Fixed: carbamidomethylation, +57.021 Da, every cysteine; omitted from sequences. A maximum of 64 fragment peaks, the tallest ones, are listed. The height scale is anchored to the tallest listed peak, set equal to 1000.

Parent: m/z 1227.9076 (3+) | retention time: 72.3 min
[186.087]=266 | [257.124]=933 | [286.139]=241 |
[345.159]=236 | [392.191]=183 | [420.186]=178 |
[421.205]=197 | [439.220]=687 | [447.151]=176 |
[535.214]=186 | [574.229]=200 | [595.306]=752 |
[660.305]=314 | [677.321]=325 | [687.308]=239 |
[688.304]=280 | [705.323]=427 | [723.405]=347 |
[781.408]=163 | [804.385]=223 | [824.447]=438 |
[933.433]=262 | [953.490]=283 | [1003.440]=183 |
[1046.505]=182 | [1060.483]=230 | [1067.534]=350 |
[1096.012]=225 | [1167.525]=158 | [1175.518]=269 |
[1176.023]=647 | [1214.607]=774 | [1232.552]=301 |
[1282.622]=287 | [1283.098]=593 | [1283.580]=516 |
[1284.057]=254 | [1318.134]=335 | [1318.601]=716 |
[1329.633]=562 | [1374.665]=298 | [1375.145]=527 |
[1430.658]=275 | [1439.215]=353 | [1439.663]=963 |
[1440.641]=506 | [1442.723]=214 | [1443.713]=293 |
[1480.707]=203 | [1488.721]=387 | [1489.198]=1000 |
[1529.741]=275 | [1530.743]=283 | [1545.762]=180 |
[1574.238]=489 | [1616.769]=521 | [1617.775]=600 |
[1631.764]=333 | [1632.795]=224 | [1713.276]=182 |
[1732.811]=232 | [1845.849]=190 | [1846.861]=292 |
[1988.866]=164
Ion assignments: 186.087 [GQ internal], 257.124 [b3], 286.139 [DGL internal], 345.159 [ICA internal], 392.191 [a4], 420.186 [b4], 421.205 [y3-H2O], 439.220 [y3], 535.214 [b5], 574.229 [b6-H2O], 595.306 [y5], 687.308 [b7-H2O], 688.304 [b7-NH3], 705.323 [b7], 723.405 [y6], 804.385 [b8], 824.447 [y7], 933.433 [b9], 953.490 [y8], 1046.505 [b10], 1060.483 [y18^2], 1067.534 [y9], 1096.012 [y19^2], 1176.023 [y20^2], 1214.607 [y10], 1232.552 [y21^2], 1283.098 [y22^2], 1318.601 [y23^2], 1329.633 [y11], 1375.145 [y24^2], 1430.658 [y25-H2O^2], 1439.663 [y25^2], 1442.723 [y12], 1480.707 [y26-NH3^2], 1489.198 [y26^2], 1529.741 [y13], 1530.743 [y13 isotope], 1545.762 [y27^2], 1574.238 [y28^2], 1616.769 [y14], 1617.775 [y14 isotope], 1631.764 [y29^2], 1713.276 [y30^2], 1846.861 [y16], 1988.866 [y17-H2O]
Peptide matches: {"AGQYDGLVELATICALCN[+0.9840]DSSLDFNETKGVYEK": "tentative"}

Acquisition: Derived from Mus musculus. Sample conditions: material: tibialis anterior muscle (pooled); extract: diGly (K-ε-GG) ubiquitin remnant peptide enrichment. Proteins were digested with trypsin. Measured on Orbitrap Fusion Lumos (HCD).